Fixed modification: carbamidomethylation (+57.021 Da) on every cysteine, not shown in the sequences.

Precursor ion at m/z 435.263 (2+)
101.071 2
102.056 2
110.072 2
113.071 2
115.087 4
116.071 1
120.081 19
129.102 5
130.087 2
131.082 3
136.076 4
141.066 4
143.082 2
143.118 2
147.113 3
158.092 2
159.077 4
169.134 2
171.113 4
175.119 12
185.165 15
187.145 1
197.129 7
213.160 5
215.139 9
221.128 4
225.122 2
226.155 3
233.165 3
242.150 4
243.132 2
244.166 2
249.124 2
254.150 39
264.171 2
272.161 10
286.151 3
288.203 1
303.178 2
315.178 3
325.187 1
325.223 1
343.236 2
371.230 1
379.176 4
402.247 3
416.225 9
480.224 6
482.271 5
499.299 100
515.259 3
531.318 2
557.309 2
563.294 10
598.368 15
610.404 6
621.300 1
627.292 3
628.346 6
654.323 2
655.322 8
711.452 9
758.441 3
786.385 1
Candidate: GTLVPVQR (0.99)
PTMs: none
Elemental formula: C38H68N12O11
Intensity explained: 64%
Bonds covered: 6 of 7
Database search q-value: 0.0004
Protein: Glucose-regulated protein 78, putative (Tb11.02.5450, Q384Q5)
Protein positions: 339-346
Species: Trypanosoma brucei
Precursor neutral mass: 868.511 Da
Order taken from the database: G1-T2
Fragment ions: Imm-Q at 101.071, a2 at 131.082, b2-18 at 141.066, y1-17 at 158.092, b2 at 159.077, int(VP-28) at 169.134, y1 at 175.119, int(LV-28) at 185.165, int(TL-28) at 187.145, int(VP) at 197.129, int(LV) at 213.160, int(TL) at 215.139, a3 at 244.166, b3-18 at 254.150, b3 at 272.161, y2-17 at 286.151, y2 at 303.178, int(PVQ) at 325.187, a4 at 343.236, b4 at 371.230, y3 at 402.247, y4-17 at 482.271, y4 at 499.299, y5 at 598.368, y6 at 711.452

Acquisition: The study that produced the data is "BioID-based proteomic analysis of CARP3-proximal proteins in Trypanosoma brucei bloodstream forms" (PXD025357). Sample source (organism): Trypanosoma brucei. Sample conditions: material: cells; time: bloodstream form. Enzymatic digestion was performed using trypsin. Instrument: Q Exactive. The peak lists were processed by MaxQuant, which moves fragments of known charge to their 1+ m/z.